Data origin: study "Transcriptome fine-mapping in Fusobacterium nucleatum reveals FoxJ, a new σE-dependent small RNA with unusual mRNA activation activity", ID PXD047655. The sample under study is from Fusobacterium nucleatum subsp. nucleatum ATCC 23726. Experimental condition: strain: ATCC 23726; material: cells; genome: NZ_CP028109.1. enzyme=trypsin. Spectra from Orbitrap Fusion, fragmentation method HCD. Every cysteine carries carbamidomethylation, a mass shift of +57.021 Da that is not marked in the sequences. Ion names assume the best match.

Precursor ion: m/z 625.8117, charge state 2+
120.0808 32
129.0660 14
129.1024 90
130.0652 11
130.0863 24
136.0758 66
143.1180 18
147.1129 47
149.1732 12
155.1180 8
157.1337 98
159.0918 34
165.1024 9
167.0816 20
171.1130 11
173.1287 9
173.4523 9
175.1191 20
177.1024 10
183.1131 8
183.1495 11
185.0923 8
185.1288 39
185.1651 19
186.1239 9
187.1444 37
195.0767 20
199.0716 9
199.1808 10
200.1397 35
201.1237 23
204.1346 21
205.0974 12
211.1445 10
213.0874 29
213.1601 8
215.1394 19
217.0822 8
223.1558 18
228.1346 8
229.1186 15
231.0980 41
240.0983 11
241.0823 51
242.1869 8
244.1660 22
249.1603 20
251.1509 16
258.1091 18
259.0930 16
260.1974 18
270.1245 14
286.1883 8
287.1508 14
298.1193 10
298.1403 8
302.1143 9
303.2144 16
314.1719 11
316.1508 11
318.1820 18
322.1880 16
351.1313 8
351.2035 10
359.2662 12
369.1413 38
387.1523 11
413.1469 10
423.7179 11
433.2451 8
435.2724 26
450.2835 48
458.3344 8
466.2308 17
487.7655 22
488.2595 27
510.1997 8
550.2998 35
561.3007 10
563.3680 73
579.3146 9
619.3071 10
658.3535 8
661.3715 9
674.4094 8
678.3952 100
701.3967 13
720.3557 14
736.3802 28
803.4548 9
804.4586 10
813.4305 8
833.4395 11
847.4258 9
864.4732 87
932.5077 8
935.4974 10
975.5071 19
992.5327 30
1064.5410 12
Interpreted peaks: 120.0808 (imm F) | 129.1024 (y1-H2O+) | 130.0863 (y1-NH3+) | 147.1129 (y1+) | 159.0918 (imm W) | 231.0980 (a2+) | 241.0823 (b2-H2O+) | 259.0930 (b2+) | 286.1883 (y2-NH3+) | 303.2144 (y2+) | 369.1413 (b3-H2O+) | 387.1523 (b3+) | 450.2835 (y3+) | 487.7655 (y7-H2O++) | 488.2595 (y7-NH3++) | 563.3680 (y4+) | 661.3715 (y5-NH3+) | 678.3952 (y5+) | 864.4732 (y6+) | 975.5071 (y7-NH3+) | 992.5327 (y7+)
Proposed sequence: EEQWDIFRK
Certainty: secure
Chemical formula: C57H83N15O17; Backbone bonds with an ion: 7 of 8; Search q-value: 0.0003; From protein: Hydrolase, TatD family (tatD, D5RCA4); Location: 105-113; Protein's organism: Fusobacterium nucleatum; Measured neutral mass: 1249.609 Da
Likely co-fragmented peptide: GFIVLTGETGAGK/2 at m/z 625.34, with 204.1346 (y2+) | 205.0974 (b2+) | 318.1820 (b3+) | 619.3071 (y7+) | 720.3557 (y8+) | 833.4395 (y9+) | 932.5077 (y10+)